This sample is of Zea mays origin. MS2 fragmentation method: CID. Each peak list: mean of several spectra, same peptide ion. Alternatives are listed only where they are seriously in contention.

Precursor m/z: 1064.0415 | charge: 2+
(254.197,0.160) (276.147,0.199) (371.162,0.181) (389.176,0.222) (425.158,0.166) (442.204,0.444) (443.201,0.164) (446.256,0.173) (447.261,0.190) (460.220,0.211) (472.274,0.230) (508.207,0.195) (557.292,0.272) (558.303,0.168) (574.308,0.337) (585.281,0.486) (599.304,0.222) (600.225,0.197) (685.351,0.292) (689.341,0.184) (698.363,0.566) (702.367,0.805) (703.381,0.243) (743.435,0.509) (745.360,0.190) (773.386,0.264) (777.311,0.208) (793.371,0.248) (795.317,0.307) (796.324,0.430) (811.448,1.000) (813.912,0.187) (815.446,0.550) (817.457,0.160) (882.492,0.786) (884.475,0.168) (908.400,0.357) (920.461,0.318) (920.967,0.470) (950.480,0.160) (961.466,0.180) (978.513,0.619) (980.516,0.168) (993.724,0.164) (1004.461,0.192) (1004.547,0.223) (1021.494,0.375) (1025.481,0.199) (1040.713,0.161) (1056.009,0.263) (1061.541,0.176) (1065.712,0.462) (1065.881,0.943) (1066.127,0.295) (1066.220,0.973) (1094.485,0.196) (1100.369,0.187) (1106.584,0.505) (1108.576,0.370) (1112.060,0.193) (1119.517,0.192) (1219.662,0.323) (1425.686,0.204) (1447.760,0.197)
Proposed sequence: WTTAGYDLIQYLQQGIEK - 0.99
PTMs: none
Calculated mass: 2126.0684 Da
Bonds covered: 13 of 17
Residues the ladder does not order: W1-T2, G5-Y6, G15-I16, E17-K18
Fragment annotation:
- y6, 702.37
- y8, 978.51
- y7, 815.45
- y9, 1106.58
- y16 2+ isotope, 920.97
- b4-H2O, 442.20
- b9, 1021.49
- b8, 908.40
- y5, 574.31
- y10, 1219.66
- y16 2+, 920.46
- b7, 795.32
- y6-NH3, 685.35
- y5-NH3, 557.29
- y6 isotope, 703.38
- b3, 389.18
- b4, 460.22
- b7-H2O, 777.31
- b12, 1425.69
- y2, 276.15
- y12, 1447.76
- b3-H2O, 371.16
- y8-NH3, 961.47
- y4, 446.26
- y5-NH3 isotope, 558.30
- b4-H2O isotope, 443.20